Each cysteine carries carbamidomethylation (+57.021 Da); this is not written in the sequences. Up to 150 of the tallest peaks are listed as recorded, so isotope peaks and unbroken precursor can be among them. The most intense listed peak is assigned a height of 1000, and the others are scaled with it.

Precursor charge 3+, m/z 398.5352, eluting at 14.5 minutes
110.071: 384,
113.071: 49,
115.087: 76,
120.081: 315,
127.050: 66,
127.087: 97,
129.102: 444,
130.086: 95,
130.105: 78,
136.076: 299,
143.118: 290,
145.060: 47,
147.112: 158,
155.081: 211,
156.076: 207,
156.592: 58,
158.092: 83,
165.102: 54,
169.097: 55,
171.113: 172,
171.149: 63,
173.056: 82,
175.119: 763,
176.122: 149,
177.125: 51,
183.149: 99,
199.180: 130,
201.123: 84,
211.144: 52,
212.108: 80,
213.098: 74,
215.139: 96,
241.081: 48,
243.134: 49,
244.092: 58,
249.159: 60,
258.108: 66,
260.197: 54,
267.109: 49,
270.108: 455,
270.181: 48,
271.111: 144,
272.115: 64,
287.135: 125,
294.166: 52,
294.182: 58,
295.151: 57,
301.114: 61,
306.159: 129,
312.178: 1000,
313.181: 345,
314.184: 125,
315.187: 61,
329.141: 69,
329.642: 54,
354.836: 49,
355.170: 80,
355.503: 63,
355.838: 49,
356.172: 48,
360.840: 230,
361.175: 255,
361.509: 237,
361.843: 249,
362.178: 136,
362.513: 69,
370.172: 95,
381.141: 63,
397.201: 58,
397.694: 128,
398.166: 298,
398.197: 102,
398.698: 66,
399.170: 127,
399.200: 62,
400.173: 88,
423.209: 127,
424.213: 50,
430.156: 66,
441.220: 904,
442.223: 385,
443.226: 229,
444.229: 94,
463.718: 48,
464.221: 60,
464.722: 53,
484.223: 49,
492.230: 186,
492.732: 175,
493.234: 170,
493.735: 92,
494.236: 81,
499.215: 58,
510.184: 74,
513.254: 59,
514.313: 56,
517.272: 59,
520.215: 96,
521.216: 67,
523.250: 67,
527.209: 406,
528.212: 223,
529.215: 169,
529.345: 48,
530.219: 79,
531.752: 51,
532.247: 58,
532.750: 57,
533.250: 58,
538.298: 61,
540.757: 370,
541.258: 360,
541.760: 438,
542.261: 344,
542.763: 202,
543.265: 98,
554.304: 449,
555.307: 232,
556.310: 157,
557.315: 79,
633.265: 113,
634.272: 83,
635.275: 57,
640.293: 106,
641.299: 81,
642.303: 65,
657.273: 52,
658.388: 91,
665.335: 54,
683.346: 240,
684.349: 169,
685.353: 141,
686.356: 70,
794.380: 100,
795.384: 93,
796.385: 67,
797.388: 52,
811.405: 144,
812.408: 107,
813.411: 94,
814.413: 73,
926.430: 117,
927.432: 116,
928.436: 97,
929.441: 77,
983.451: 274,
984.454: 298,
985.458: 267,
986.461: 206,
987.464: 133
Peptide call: IPGDQEIEHR (99%)
Formula: C50H80N16O18 | Calculated monoisotopic mass: 1192.5836 Da | Precursor error: +0.1 ppm | Backbone bonds with an ion: 9 of 9 | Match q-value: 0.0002 | Residues whose order the peaks leave open: none
Fragment matches: 312.178 is y_2, 441.220 is y_3, 175.119 is y_1, 270.108 is int(PGD), 554.304 is y_4, 541.760 is y_9++ M+2, 527.209 is int(PGDQE), 442.223 is y_3 M+1, 110.071 is imm H, 540.757 is y_9++, 541.258 is y_9++ M+1, 313.181 is y_2 M+1, 542.261 is y_9++ M+3, 398.166 is int(PGDQ), 984.454 is y_8 M+1, 983.451 is y_8, 985.458 is y_8 M+2, 361.175 is y_9+++ M+1, 361.843 is y_9+++ M+3, 683.346 is y_5, 361.509 is y_9+++ M+2, 555.307 is y_4 M+1, 360.840 is y_9+++, 443.226 is y_3 M+2, 528.212 is int(PGDQE) M+1, 155.081 is int(PG), 986.461 is y_8 M+3, 492.230 is y_8++, 492.732 is y_8++ M+1, 493.234 is y_8++ M+2, 684.349 is y_5 M+1, 556.310 is y_4 M+2, 176.122 is y_1 M+1, 811.405 is y_6, 271.111 is int(PGD) M+1, 685.353 is y_5 M+2, 423.209 is y_3-H2O, 399.170 is int(PGDQ) M+1, 314.184 is y_2 M+2, 926.430 is y_7, 927.432 is y_7 M+1, 812.408 is y_6 M+1, 640.293 is b_6, 794.380 is y_6-NH3, 183.149 is a_2, 928.436 is y_7 M+2, 127.087 is int(PG-CO), 215.139 is int(EI-CO), 444.229 is y_3 M+3, 813.411 is y_6 M+2, 795.384 is y_6-NH3 M+1, 493.735 is y_8++ M+3, 158.092 is y_1-NH3, 173.056 is int(GD), 641.299 is b_6 M+1, 212.108 is y_3-H2O++, 557.315 is y_4 M+3, 929.441 is y_7 M+3, 814.413 is y_6 M+3, 686.356 is y_5 M+3, 796.385 is y_6-NH3 M+2, 430.156 is int(GDQE), 258.108 is int(QE), 642.303 is b_6 M+2, 272.115 is int(PGD) M+2, 301.114 is int(GDQ), 315.187 is y_2 M+3, 156.592 is y_2++, 532.247 is y_9-NH3++, 533.250 is y_9-NH3++ M+2, 244.092 is int(DQ), 295.151 is y_2-NH3, 532.750 is y_9-NH3++ M+1, 665.335 is y_5-H2O, 294.166 is y_2-H2O, 211.144 is b_2, 797.388 is y_6-NH3 M+3, 177.125 is y_1 M+2, 531.752 is y_9-H2O++, 424.213 is y_3-H2O M+1, 243.134 is int(EI), 267.109 is int(EH), 463.718 is y_7++, 145.060 is int(GD-CO)

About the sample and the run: The sample was digested using trypsin. MS/MS on Orbitrap Fusion, fragmentation by HCD.